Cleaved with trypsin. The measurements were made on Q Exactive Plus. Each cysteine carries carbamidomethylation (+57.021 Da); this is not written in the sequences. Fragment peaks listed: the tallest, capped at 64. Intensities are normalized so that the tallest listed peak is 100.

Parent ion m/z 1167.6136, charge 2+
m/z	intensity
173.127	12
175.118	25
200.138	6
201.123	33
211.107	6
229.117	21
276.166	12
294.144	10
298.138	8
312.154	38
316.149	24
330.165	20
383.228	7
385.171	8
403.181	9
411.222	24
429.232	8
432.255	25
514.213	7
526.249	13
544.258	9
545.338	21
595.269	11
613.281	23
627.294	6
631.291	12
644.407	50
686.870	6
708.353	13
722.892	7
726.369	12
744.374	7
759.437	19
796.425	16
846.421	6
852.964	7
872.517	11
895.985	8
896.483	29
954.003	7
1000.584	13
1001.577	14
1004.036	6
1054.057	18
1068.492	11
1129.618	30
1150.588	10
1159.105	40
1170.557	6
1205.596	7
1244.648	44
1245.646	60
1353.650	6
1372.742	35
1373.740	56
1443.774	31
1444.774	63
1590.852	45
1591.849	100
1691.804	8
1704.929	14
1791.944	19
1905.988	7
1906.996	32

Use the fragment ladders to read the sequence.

From precursor m/z 1167.6136 and charge 2+, the neutral mass comes to 2333.213 Da.

From the C-terminus, the y series, with water plus one proton (19.018) as its origin:
y1 175.118: +156.100 = R
y2 276.166: +101.048 = T
y? 432.255: +156.089 = maybe R, or G + V; order not shown
y? 545.338: +113.083 = L/I
y? 644.407: +99.069 = V
y? 759.437: +115.030 = D
y? 872.517: +113.080 = L/I
y? 1000.584: +128.067 = Q
y? 1129.618: +129.034 = E
y? 1244.648: +115.030 = D
y? 1372.742: +128.094 = K
y? 1443.774: +71.032 = A
y? 1590.852: +147.078 = F
y? 1905.988: +315.136 = maybe E + W; order not shown
Remainder from the last y ion to MH+: 428.23 = a stretch that the mass alone does not identify

The b ions, taken from the N-terminus, build up from a proton (1.007):
b2 229.117: +228.110 = maybe D + L/I, or E + V, or M + P; order not shown
b3 330.165: +101.048 = T
b4 429.232: +99.067 = V
b5 544.258: +115.026 = D
b6 631.291: +87.033 = S
b7 744.374: +113.083 = L/I
b? 1205.596: +461.222 = a stretch that the mass alone does not identify

Combined: [gap 228.110]TVDSLFAKDEQLDVL[gap 156.089]TR. These steps give only the mass of each gap. I and L are not distinguished.

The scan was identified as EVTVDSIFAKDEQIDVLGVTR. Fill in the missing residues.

228.110 = EV (calculated 228.111)
156.089 = GV (calculated 156.090)
The whole peptide comes to 2333.211 Da, against 2333.213 measured.

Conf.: 0.99
Labelled peaks: 175.118 is y1, 276.166 is y2, 432.255 is y4, 545.338 is y5, 644.407 is y6, 759.437 is y7, 872.517 is y8, 1000.584 is y9, 1129.618 is y10, 1244.648 is y11, 1372.742 is y12, 686.870 is y12++, 1443.774 is y13, 1590.852 is y14, 895.985 is y16++, 1905.988 is y17, 229.117 is b2, 330.165 is b3, 429.232 is b4, 544.258 is b5, 631.291 is b6, 744.374 is b7, 1205.596 is b11, 211.107 is b2-H2O, 312.154 is b3-H2O, 411.222 is b4-H2O, 526.249 is b5-H2O, 613.281 is b6-H2O, 726.369 is b7-H2O, 201.123 is a2, 1159.105 is precursor-NH3++, 200.138 is int(AK), 298.138 is int(TVD-H2O), 316.149 is int(TVD), 403.181 is int(TVDS), 1245.646 is y11 isotope, 1373.740 is y12 isotope